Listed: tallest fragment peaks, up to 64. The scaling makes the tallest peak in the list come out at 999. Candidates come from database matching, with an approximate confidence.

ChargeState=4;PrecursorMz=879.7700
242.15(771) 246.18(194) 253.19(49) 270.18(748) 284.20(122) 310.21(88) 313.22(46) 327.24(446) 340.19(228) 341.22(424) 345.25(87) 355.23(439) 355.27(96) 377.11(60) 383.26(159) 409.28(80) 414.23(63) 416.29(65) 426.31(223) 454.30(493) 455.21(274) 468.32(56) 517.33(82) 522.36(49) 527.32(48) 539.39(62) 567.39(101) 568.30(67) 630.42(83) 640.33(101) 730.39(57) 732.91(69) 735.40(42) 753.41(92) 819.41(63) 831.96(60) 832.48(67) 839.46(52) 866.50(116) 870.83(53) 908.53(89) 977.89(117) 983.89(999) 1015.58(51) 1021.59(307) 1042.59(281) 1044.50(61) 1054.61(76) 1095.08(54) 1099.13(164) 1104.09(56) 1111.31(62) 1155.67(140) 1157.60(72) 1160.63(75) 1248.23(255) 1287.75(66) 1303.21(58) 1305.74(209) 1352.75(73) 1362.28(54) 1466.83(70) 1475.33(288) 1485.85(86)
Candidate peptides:
1. AIGLVIPELN(deam)GKLIGSAQRVPTPTGSTTILTAVVK	98%
Elemental formula: C158H275N41O48; Precursor error: +4.9 ppm; Explained intensity: 79%; Cleavages seen: 18 of 34; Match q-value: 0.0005; Measured neutral mass: 3515.051 Da
Assigned peaks: 983.89 y29+++; 242.15 b3; 270.18 internal GLV; 454.30 b5; 327.24 y3-H2O; 355.23 b4; 1021.59 b10; 1475.33 y29++; 1042.59 y21++; 455.21 internal PELN(deam); 1248.23 y25++; 340.19 internal IPE; 426.31 a5; 1305.74 y26++; 246.18 y2; 1099.13 y22++; 383.26 internal IGLV; 1155.67 y23++; 284.20 internal IGL; 567.39 b6; 640.33 internal PELN(deam)GK; 355.27 internal KLI; 908.53 y27+++; 310.21 internal VIP; 345.25 y3; 1485.85 y15; 630.42 y6; 517.33 y5; 1054.61 y31+++; 1466.83 y29-NH3++; 1287.75 y13; 416.29 y4; 414.23 internal LN(deam)GK; 1111.31 y33+++; 539.39 a6; 1362.28 y27++; 870.83 y26+++

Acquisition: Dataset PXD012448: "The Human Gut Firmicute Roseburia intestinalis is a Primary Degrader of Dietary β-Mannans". The sample analysed here came from Roseburia intestinalis L1-82. Recorded for this sample: strain: L1-82; genome: PRJNA30005; medium: YCFA with 0.5% glucose; time: mid-exponential phase. Proteolytic enzyme: trypsin. MS instrument: Q Exactive | fragmentation: HCD.